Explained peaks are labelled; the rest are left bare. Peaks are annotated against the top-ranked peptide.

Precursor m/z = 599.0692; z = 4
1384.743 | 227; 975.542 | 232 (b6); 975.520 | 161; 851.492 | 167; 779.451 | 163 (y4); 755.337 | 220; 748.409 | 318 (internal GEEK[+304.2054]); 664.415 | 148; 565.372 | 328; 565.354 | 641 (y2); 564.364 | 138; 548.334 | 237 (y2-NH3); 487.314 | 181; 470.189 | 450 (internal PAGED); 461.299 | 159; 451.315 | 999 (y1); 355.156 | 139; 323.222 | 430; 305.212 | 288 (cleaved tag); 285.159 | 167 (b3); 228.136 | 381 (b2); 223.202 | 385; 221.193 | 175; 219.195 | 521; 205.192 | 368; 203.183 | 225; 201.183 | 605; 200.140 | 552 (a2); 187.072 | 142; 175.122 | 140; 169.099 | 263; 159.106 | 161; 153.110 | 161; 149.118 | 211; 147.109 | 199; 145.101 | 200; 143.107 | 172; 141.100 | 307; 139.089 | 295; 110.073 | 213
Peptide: NLGEEK[+304.2054]PAGEDVADVNK[+304.2054]
Posterior probability: 0.90
Modified residues: an iTRAQ 8-plex tag on K6 and an iTRAQ 8-plex tag on K17; Molecular formula: C88[13C]14H169N27[15N]2O36; Monoisotopic mass: 2392.2695 Da; Bond coverage: 6 of 16; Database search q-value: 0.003; Precursor neutral mass: 2392.248 Da; Order taken from the database: N1-L2, E4-K6, P7-A13, D14-V15

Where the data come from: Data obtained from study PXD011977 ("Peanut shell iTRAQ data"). The specimen is from Arachis hypogaea. Sample details: run type: fraction series; material: shell; extract: high-pH reversed-phase peptide fraction; itraq channels: mixed treatment conditions. The protein sample was treated with trypsin for digestion. The instrument used was TripleTOF 5600.